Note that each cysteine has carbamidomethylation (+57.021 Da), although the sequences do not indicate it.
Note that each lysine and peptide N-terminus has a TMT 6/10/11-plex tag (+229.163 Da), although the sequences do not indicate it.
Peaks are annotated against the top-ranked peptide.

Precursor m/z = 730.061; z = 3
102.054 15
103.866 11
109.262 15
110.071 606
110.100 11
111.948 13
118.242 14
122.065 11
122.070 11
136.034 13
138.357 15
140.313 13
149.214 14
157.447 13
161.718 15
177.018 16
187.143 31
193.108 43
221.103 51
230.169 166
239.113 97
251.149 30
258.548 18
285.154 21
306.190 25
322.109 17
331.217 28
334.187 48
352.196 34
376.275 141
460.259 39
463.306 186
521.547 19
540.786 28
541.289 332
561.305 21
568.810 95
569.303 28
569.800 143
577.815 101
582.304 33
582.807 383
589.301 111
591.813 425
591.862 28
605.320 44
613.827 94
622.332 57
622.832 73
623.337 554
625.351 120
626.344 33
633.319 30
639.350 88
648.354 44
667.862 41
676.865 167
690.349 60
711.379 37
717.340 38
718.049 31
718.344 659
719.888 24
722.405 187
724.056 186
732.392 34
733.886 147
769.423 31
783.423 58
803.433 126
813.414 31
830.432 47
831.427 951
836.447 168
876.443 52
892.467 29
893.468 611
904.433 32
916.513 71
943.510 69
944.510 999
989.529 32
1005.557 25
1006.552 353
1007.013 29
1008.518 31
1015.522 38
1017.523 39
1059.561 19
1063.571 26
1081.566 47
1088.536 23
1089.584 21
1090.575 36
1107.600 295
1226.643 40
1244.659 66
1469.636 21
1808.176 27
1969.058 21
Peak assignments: y1 376.275 | y2 463.306 | y3 623.337 | y4 722.405 | y5 836.447 | y6 893.468 | y7 1006.552 | y8 1107.600 | y9 1244.659 | y9(2+) 622.832 | b1 331.217 | b2 460.259 | b3 589.301 | b4 718.344 | b5 831.427 | b6 944.510 | b7 1081.566 | b7(2+) 541.289 | b8(2+) 591.813 | b9(2+) 648.354 | b10(2+) 676.865 | b11(2+) 733.886 | b12(2+) 783.423 | y6-17 876.443 | y7-17 989.529 | y8-18 1089.584 | y8-17 1090.575 | y9-18 1226.643 | y9-18(2+) 613.827 | b5-18 813.414 | b8-18(2+) 582.807 | b9-18(2+) 639.350 | b10-18(2+) 667.862 | a3 561.305 | a4 690.349 | a5 803.433 | a6 916.513 | precursor-18(3+) 724.056 | internal HT-18 221.103 | internal HT 239.113 | internal IH 251.149 | internal LGN 285.154 | internal IHT-18 334.187 | internal IHT 352.196 | imm(E) 102.054 | imm(H) 110.071 | whole tag 230.169
Possible peptides:
1. TEEEIIHTLGNVCSK [0.99]
Mods: only the fixed ones | Theoretical neutral mass: 2187.1611 Da | Share of listed intensity explained: 84% | Precursor neutral mass: 2187.161 Da | Order not fixed by the main ion series: none

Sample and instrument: The sample under study is from Felis catus. Sample conditions: material: kidney cortex. Protease: trypsin. Instrument | Orbitrap Fusion Lumos.